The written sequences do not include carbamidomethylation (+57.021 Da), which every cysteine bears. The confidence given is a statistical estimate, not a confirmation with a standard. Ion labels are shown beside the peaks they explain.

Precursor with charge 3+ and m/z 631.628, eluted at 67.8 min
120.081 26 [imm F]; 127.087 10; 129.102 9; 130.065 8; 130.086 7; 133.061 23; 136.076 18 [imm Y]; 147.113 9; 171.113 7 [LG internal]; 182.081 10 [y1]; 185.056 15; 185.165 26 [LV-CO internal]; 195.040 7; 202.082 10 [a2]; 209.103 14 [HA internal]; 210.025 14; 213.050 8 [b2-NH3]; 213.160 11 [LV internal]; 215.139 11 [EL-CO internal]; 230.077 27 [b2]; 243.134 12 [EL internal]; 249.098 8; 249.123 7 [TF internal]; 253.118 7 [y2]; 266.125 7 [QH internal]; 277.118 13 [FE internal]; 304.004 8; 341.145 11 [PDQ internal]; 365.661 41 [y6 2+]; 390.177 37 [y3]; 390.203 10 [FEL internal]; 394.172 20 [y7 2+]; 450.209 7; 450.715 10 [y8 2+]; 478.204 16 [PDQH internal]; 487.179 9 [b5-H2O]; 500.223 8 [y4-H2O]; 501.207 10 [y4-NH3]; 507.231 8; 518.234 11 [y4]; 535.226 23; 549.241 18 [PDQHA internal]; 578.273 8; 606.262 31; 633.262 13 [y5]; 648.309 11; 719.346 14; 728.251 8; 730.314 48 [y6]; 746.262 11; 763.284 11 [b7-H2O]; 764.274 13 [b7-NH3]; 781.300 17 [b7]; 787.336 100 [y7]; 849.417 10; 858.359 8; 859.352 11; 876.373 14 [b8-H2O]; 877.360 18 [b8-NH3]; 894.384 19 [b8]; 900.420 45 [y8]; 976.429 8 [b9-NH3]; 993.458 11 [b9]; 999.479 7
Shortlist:
  DNSSTFELVLGPDQHAY | almost certain
Mods: none
Formula: C83H121N21O30
Cleavages seen: 11 of 16
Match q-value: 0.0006
Taxon: Homo sapiens

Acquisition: The material is from Homo sapiens. Sample details: material: oocyte (single cell); time: metaphase II; treatment: in vivo maturation. For digestion, trypsin was used. The instrument in this experiment was Q Exactive HF; ions were fragmented by HCD.